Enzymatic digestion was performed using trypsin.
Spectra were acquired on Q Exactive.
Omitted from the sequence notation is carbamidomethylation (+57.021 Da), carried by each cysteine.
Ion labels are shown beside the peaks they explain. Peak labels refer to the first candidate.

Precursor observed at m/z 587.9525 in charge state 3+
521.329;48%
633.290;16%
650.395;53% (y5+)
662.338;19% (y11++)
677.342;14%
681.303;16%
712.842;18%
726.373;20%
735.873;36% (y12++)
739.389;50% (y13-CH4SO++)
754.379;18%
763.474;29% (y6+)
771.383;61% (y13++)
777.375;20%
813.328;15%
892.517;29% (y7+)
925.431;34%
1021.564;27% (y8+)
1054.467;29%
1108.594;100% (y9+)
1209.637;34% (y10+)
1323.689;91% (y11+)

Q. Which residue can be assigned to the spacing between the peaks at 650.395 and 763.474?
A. They sit 113.079 apart, and that matches leucine or isoleucine (L/I) (residue mass 113.084).

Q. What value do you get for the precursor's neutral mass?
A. By the relation M = (m/z − 1.00728) × 3, M is 1760.836 Da.

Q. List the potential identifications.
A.
1. GYAM[Oxidation]NTSEELEFVKK | secure, 99%

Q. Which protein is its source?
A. Bifunctional D-cysteine desulfhydrase/1-aminocyclopropane-1-carboxylate deaminase, mitochondrial (DCD, F4HYF3), residues 306 to 320; it is shared, with other genes numbering 3.